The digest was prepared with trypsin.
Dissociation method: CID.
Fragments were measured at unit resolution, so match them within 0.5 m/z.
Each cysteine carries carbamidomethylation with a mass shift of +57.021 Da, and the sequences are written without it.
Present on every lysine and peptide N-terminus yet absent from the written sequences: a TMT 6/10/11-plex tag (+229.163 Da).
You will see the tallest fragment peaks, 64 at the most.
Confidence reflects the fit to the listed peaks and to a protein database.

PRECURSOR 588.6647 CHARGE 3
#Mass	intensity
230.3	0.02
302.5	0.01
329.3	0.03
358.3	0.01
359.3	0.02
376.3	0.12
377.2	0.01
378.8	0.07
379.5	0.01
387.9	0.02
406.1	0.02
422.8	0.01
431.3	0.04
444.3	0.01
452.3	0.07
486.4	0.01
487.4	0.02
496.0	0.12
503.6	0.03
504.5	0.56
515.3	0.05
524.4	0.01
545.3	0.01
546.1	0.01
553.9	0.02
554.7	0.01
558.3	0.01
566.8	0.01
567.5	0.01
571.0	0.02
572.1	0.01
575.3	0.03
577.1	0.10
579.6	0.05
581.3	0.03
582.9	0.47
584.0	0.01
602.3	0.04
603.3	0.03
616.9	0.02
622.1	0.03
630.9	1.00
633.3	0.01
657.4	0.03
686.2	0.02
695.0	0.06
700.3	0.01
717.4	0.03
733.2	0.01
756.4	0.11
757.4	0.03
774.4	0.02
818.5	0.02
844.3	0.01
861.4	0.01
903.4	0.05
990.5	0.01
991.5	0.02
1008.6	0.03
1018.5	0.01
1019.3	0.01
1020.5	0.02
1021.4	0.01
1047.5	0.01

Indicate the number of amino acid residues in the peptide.
13 residues in total.

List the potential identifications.
GANNAVFSGNVQK (prob. 99%)

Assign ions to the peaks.
y1 376.3; y2 504.5; y4 717.4; y5 774.4; y6++ 431.3; y7 1008.6; b5 657.4; b6 756.4; b6++ 378.8; b7 903.4; b7++ 452.3; b11++ 630.9; b9-H2O++ 515.3; b8++ or y7-H2O++ 496.0; precursor-H2O+++ 582.9; y1 isotope 377.2